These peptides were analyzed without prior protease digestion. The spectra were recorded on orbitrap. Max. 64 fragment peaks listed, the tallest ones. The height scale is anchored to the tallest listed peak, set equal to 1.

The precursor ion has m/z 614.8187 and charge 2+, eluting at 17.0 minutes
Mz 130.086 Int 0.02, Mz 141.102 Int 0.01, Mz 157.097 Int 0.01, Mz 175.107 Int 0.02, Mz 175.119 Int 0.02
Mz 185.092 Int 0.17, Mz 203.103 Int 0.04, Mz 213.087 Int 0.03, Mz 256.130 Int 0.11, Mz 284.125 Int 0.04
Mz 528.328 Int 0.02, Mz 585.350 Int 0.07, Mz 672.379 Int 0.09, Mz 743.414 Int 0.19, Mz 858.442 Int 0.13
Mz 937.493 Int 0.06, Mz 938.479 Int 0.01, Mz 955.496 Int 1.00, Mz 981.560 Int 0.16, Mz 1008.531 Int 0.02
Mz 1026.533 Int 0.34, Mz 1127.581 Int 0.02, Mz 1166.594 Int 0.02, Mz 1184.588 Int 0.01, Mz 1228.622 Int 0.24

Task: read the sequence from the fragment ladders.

Precursor at m/z 614.8187 and 2+, hence neutral mass 1227.623 Da.

y series | from C-terminus | start H2O + H+ (19.018):
y1 175.119: +156.101 = R
y(n) 528.328: +353.209 = a stretch that the mass alone does not identify
y(n) 585.350: +57.022 = G
y(n) 672.379: +87.029 = S
y(n) 743.414: +71.035 = A
y(n) 858.442: +115.028 = D
y(n) 955.496: +97.054 = P
y(n) 1026.533: +71.037 = A
y(n) 1127.581: +101.048 = T
From: last y ion; to: whole peptide (MH+); difference: 101.05 = T

Putting the steps together: TTAPDASG[353.209 Da]R. This is not a full sequence.

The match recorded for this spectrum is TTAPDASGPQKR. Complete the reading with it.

353.209 = PQK (calculated 353.206)
The peptide's calculated mass is 1227.621 Da.

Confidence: very high, 99%
Fragment matches: 175.107 -> a2 | 175.119 -> y1 | 185.092 -> b2-H2O | 203.103 -> b2 | 213.087 -> int PD | 256.130 -> b3-H2O | 284.125 -> int APD | 528.328 -> y4 | 585.350 -> y5 | 672.379 -> y6 | 743.414 -> y7 | 858.442 -> y8 | 937.493 -> y9-H2O | 955.496 -> y9 | 1008.531 -> y10-H2O | 1026.533 -> y10 | 1127.581 -> y11 | 1228.622 -> parent